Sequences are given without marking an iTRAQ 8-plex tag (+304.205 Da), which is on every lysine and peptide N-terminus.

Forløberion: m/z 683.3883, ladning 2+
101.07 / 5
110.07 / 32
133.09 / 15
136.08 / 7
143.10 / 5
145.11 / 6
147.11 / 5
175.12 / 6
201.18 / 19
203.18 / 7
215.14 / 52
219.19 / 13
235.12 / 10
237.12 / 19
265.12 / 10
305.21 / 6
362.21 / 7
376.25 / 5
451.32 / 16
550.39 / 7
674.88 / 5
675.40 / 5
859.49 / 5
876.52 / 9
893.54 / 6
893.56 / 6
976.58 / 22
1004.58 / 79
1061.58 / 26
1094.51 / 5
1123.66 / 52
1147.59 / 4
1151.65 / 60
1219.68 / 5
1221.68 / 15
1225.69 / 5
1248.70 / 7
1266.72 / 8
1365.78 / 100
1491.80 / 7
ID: SSRAGLQFPV
Conf.: uncertain
Other possibilities: none in contention
Ions assigned:
* 101.07 = imm(Q)
* 215.14 = y2
* 305.21 = cleaved tag
* 362.21 = y3
* 674.88 = prec-NH3 2+
* 859.49 = b6-NH3
* 876.52 = b6
* 976.58 = a7
* 1004.58 = b7
* 1123.66 = a8
* 1151.65 = b8
* 1248.70 = b9
* 1365.78 = prec

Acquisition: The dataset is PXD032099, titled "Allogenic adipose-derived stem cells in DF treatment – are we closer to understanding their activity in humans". organism=Homo sapiens. Sample conditions: material: wound scraping; clinical group: neuropathic diabetic foot ulcer. Protease: trypsin. The spectra were recorded on Q Exactive. Note that fragments of known charge are reported as if singly charged.